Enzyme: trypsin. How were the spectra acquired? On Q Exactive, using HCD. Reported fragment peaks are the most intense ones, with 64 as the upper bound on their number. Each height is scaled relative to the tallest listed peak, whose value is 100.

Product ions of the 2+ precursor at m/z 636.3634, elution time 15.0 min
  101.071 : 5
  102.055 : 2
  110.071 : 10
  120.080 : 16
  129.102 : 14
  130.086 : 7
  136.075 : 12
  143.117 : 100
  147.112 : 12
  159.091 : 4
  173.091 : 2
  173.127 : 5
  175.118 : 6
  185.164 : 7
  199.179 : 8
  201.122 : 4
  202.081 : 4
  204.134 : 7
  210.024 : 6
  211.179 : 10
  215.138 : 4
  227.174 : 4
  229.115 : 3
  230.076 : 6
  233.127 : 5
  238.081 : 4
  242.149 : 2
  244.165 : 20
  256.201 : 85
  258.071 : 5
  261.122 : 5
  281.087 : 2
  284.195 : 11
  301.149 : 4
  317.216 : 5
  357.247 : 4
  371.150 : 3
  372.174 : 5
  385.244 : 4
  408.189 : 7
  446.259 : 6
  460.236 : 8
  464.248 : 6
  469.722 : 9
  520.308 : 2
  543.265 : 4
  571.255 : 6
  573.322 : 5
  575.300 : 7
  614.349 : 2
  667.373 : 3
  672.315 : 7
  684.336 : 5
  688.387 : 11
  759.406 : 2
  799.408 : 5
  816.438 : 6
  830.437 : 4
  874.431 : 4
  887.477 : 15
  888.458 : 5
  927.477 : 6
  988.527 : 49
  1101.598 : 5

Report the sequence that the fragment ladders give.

Given a precursor m/z of 636.3634 and a charge of 2+, the neutral mass equals 1270.712 Da.

For the y series, read from the C-terminus and start from water plus a proton (19.018):
y1 147.112: +128.094 = K
y2 204.134: +57.022 = G
y3 317.216: +113.082 = L/I
y4 446.259: +129.043 = E
y5 575.300: +129.041 = E
y6 688.387: +113.087 = L/I
y7 816.438: +128.051 = Q
y8 887.477: +71.039 = A
y9 988.527: +101.050 = T
y10 1101.598: +113.071 = L/I
Whole peptide (MH+) minus the last y ion: 170.12 = L/I with the terminal +57.02

Reading from the N-terminal end, the b series starts at a proton (1.007):
b? 284.195: +283.188 = an unassigned stretch
b? 385.244: +101.049 = T

Spectrum assigned to (cam)-LITAQLEELGK (calc. 1270.713 Da). These steps cannot tell L from I.

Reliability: good, 85%
What each peak is: 147.112 y1 +K, 204.134 y2 +G, 317.216 y3 +L, 446.259 y4 +E, 575.300 y5 +E, 688.387 y6 +L, 816.438 y7 +Q, 887.477 y8 +A, 988.527 y9 +T, 1101.598 y10 +I, 284.195 b2 +(cam)-LI, 385.244 b3 +T, 129.102 y1-H2O, 130.086 y1-NH3, 799.408 y7-NH3, 143.117 a1, 256.201 a2, 357.247 a3, 173.091 int(TA), 215.138 int(IT), 242.149 int(QL), 301.149 int(TAQ), 372.174 int(LEE), 101.071 imm(Q), 102.055 imm(E)